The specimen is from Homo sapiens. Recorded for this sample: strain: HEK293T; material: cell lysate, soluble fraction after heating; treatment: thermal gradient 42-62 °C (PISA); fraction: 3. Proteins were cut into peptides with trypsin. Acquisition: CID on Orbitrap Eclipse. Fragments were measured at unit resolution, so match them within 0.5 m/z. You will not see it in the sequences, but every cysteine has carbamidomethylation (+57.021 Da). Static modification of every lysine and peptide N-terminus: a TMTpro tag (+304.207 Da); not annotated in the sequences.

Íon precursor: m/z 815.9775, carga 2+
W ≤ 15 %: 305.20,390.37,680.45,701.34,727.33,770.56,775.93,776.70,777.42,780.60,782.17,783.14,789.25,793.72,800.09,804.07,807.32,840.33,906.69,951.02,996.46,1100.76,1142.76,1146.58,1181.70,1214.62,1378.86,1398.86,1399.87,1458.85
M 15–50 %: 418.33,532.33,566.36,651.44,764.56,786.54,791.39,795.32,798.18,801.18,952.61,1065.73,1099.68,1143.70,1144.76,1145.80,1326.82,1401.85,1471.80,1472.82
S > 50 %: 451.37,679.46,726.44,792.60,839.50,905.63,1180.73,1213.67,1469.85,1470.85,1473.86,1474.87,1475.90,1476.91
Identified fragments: 390.37 [a1], 418.33 [b1], 451.37 [y1], 532.33 [b2], 566.36 [y2], 651.44 [a3], 679.46 [b3], 680.45 [b3+i], 726.44 [y3], 727.33 [y3+i], 764.56 [a4], 792.60 [b4], 793.72 [b4+i], 807.32 [precursor-18(2+)], 839.50 [y4], 840.33 [y4+i], 905.63 [b5], 906.69 [b5+i], 952.61 [y5], 1065.73 [b6], 1099.68 [y6], 1100.76 [y6+i], 1180.73 [b7], 1181.70 [b7+i], 1213.67 [y7], 1214.62 [y7+i]
Leading candidate: LNFILCDK, almost certain
Chemical formula: C62[13C]14H125N13[15N]4O19S
Mass error: -0.3 ppm
Intensity explained: 50%
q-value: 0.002
Protein match: Checkpoint protein HUS1 (HUS1, O60921)
Residues: 39-46
Neutral mass: 1629.940 Da
Residues whose order the peaks leave open: none